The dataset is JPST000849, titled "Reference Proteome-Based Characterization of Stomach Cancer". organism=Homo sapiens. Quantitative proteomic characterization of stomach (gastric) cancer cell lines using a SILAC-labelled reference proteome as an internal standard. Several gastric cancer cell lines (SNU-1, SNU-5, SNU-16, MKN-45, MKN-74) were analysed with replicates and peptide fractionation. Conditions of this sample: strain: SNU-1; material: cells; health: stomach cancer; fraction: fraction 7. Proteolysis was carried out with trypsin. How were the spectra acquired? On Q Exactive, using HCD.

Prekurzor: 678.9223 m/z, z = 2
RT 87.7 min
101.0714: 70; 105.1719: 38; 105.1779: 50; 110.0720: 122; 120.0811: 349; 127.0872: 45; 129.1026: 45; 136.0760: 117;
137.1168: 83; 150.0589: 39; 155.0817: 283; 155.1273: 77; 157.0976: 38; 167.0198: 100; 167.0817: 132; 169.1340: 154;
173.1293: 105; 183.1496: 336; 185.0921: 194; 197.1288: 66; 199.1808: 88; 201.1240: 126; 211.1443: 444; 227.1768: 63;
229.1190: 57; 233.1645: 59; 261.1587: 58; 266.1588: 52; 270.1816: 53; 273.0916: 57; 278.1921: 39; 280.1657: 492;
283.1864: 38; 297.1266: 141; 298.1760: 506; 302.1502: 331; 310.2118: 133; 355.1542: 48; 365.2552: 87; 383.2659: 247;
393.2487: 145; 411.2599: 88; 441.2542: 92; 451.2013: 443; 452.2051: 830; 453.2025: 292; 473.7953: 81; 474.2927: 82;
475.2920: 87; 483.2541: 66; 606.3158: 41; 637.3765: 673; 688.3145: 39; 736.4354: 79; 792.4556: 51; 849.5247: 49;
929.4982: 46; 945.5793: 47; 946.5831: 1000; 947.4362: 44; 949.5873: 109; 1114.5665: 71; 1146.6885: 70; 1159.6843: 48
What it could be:
* LPSIPLVPVSAQK[Label:13C(6)15N(2)] - almost certain, 99%
Modifications: a heavy SILAC label on K13
Share of listed intensity explained: 57%
Bond coverage: 9 of 12
Protein: Mitochondrial import receptor subunit TOM34 (TOMM34, Q15785)
Residues: 144-156
Observed mass: 1355.830 Da
Annotated peaks: 101.0714: imm Q | 137.1168: y1-H2O | 155.1273: y1 | 157.0976: internal-PS-CO | 167.0817: internal-PS-H2O | 169.1340: internal-VP-CO | 173.1293: internal-SI-CO | 183.1496: a2 | 185.0921: internal-PS | 197.1288: internal-VP | 201.1240: internal-SI | 211.1443: b2 | 266.1588: y2-NH3 | 270.1816: a3 | 280.1657: b3-H2O | 283.1864: y2 | 298.1760: b3 | 310.2118: internal-PLV | 383.2659: a4 | 393.2487: b4-H2O | 411.2599: b4 | 441.2542: y4 | 473.7953: y9²⁺ | 474.2927: y9²⁺ iso1 | 483.2541: internal-PVSAQ | 637.3765: y6 | 736.4354: y7 | 849.5247: y8 | 946.5831: y9 | 1146.6885: y11